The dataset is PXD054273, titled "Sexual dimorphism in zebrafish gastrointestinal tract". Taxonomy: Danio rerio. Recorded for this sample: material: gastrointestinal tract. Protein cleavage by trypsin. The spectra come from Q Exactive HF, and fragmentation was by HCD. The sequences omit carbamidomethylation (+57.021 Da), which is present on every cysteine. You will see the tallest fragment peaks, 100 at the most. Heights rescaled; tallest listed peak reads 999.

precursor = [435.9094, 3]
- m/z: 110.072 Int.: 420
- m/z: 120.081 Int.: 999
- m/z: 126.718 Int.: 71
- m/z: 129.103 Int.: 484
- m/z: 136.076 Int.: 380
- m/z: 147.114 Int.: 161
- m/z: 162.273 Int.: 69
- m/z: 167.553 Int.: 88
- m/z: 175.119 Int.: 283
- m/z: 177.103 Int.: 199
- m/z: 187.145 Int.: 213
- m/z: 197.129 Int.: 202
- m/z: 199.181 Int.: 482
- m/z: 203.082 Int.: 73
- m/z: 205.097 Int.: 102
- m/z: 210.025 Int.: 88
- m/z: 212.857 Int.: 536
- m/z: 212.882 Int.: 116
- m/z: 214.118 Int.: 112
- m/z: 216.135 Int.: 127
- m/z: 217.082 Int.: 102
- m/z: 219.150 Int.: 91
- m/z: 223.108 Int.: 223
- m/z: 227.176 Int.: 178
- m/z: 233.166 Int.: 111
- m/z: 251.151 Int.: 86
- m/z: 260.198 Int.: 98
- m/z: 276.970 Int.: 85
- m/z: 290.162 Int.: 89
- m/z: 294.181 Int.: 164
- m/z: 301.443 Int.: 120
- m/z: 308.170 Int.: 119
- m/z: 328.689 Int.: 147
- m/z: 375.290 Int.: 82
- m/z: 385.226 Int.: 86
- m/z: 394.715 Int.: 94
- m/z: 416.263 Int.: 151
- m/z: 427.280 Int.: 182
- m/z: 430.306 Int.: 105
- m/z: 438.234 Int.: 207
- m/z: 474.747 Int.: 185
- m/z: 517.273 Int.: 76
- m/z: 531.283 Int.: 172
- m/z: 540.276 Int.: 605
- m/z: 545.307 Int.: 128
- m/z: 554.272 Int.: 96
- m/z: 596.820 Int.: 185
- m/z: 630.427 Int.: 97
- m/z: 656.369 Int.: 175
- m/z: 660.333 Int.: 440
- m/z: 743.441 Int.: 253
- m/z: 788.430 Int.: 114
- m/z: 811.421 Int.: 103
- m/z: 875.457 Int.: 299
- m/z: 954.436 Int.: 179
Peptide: LLGFSKDELQR (prob. 99%)
Formula: C58H96N16O18; Calculated monoisotopic mass: 1304.7089 Da; Precursor mass error: -1.9 ppm; Matched intensity: 38%; Bond coverage: 8 of 10; Residues whose order the peaks leave open: G3-F4, L9-Q10
Peak labels: 120.081 Imm-F, 175.119 y1, 199.181 a2, 227.176 b2, 394.715 y6++, 416.263 y3, 438.234 y7++, 540.276 y9++, 545.307 y4, 596.820 y10++, 660.333 y5, 788.430 y6, 875.457 y7